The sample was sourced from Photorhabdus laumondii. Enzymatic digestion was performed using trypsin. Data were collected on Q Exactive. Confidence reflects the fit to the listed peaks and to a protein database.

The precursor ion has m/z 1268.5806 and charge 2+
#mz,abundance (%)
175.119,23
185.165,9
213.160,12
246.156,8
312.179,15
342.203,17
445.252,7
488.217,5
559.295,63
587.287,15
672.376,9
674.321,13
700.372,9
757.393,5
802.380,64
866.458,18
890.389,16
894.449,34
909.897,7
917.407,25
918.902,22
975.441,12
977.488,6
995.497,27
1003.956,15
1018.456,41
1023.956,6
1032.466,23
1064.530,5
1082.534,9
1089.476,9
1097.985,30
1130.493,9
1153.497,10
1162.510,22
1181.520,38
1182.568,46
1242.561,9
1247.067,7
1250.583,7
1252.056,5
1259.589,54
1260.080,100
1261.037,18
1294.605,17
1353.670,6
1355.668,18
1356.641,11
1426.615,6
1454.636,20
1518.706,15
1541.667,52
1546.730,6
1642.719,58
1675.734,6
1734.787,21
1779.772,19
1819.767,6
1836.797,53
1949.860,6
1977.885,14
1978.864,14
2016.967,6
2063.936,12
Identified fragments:
y1 175.119
a2 185.165
b2 213.160
y2 246.156
b3 342.203
y4 445.252
y5 559.295
b6 587.287
a7 672.376
y6 674.321
b7 700.372
b8 757.393
y7 802.380
a9 866.458
y15++ 890.389
b9 894.449
y16-H2O++ 909.897
y8 917.407
y16++ 918.902
y17++ 975.441
b10-H2O 977.488
b10 995.497
y18++ 1003.956
y9 1018.456
y19-NH3++ 1023.956
y19++ 1032.466
b11-H2O 1064.530
b11 1082.534
y20-NH3++ 1089.476
y20++ 1097.985
y21-H2O++ 1153.497
y21++ 1162.510
y10 1181.520
b12 1242.561
precursor-H2O++ 1259.589
precursor-NH3++ 1260.080
y11 1294.605
y12 1454.636
b14 1518.706
y13 1541.667
y14 1642.719
b16 1734.787
y15 1779.772
y16-NH3 1819.767
y16 1836.797
a18 1949.860
b18 1977.885
b18 13C 1978.864
y19 2063.936
Proposed sequence: LVEMGGIGHTSC[Carbamidomethyl]LYTDQDNQAAR
Probability correct: 99%
Other contenders: -
PTMs: carbamidomethylation on C12
Elemental formula: C104H166N32O38S2
Calculated monoisotopic mass: 2535.1482 Da
Error: -0.6 ppm
Bonds covered: 20 of 22
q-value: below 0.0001
From protein: Aldehyde-alcohol dehydrogenase (adhE, A0A6L9JRQ6)
Residues the ladder does not order: L1-V2, Q20-A21